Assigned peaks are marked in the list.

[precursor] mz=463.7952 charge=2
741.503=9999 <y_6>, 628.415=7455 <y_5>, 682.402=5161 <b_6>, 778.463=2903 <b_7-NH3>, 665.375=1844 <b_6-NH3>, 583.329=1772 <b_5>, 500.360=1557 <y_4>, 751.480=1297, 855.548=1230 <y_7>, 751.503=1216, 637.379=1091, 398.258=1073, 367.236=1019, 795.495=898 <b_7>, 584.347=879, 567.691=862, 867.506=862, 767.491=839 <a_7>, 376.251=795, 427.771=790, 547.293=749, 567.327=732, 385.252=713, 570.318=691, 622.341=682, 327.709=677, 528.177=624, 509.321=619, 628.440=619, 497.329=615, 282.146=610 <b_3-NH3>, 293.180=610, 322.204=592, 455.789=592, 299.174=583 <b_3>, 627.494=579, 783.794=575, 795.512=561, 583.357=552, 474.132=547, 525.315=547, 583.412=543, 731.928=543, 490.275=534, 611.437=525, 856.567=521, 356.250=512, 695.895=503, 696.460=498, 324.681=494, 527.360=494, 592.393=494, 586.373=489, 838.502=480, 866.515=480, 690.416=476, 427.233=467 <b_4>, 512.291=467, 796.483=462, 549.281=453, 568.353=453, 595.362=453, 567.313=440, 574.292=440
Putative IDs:
* ANLQRVLL (99%)
Elemental formula: C41H75N13O11
Monoisotopic mass: 925.5709 Da
Precursor error: +5.3 ppm
Bond coverage: 7 of 7
Protein match: Epididymis-specific alpha-mannosidase (Man2b2, O54782)
Protein's organism: Mus musculus
Observed mass: 925.576 Da
Stretches of unproven order: none

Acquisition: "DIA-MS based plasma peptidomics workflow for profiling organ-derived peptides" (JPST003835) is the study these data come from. The analysed material came from Mus musculus. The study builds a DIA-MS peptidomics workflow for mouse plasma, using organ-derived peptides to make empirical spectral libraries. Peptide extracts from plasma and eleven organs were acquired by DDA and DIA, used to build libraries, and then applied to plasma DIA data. The sample: material: liver; extract: endogenous peptide extract. No enzymatic digestion preceded the measurement of these peptides. MS instrument: timsTOF HT.